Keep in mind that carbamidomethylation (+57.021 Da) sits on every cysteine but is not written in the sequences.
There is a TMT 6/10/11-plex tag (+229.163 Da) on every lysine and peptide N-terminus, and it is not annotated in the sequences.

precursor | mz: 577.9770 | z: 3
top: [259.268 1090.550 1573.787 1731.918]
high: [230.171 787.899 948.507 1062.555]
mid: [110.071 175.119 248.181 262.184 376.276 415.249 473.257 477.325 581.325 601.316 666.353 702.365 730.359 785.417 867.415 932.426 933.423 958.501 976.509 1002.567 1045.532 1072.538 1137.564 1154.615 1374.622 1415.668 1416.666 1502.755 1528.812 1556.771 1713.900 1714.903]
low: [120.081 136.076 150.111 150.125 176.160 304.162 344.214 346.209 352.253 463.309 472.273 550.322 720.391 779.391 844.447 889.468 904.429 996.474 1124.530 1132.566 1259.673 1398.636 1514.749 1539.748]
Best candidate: NEQEHFKGER - fairly high, 90%
Modifications: only the fixed ones; Calculated mass: 1730.9106 Da; Precursor mass error: -0.8 ppm; Intensity explained: 30%; Backbone bonds with an ion: 7 of 9; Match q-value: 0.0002; Protein match: Aldo-keto reductase IolS (iolS, P46336); Residues: 228-237; Species: Bacillus subtilis; Observed mass: 1730.909 Da; Stretches of unproven order: F6-G8
Ions assigned:
110.07 → Imm-H
120.08 → Imm-F
175.12 → y1
230.17 → intact tag
304.16 → y2
344.21 → b1
473.26 → b2
601.32 → b3
702.37 → a4
730.36 → b4
867.42 → b5
996.47 → b6-18
1002.57 → y6
1259.67 → y8
1731.92 → p

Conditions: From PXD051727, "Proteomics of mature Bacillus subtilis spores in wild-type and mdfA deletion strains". organism=Bacillus subtilis PY79. Sample details: strain: PY79; material: mature spores; extract: high pH reversed-phase peptide fraction; fraction: 2. Proteins were cut into peptides with trypsin. Spectra from Orbitrap Fusion.